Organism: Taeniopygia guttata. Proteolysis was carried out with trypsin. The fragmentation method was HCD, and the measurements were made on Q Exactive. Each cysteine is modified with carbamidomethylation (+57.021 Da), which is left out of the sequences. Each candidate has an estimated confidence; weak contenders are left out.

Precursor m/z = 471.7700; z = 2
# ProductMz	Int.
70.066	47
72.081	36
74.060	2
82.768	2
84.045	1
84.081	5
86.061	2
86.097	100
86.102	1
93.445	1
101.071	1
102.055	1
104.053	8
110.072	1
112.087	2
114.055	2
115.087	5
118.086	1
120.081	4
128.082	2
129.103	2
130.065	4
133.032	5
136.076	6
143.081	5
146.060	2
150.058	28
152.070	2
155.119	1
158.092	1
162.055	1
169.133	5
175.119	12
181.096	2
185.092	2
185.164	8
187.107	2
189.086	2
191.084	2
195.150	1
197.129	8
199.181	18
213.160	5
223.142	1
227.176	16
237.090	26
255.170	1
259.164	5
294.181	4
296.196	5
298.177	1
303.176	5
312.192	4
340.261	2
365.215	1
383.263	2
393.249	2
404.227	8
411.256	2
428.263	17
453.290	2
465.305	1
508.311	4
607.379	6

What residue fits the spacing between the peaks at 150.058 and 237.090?
A gap of 87.032 fits serine (S), residue mass 87.032.

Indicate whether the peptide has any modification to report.
Negative.

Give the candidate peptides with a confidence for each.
{"VPTLPVVSM": "99%"}

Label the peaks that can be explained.
150.058 [y1], 237.090 [y2], 197.129 [b2], 298.177 [b3], 411.256 [b4], 508.311 [b5], 607.379 [b6], 393.249 [b4-H2O], 169.133 [a2], 383.263 [a4], 187.107 [int VS], 294.181 [int PTL-H2O], 296.196 [int PVV], 312.192 [int PTL], 70.066 [P immonium], 72.081 [V immonium], 74.060 [T immonium], 86.097 [L/I immonium], 104.053 [M immonium]

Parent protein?
Cathepsin D (CTSD, A0A674HIU5), residues 318 to 326.

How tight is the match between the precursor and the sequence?
From the calculated m/z, 471.7701, an error of -0.2 ppm follows.

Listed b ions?
b2, b3, b4, b5 and b6.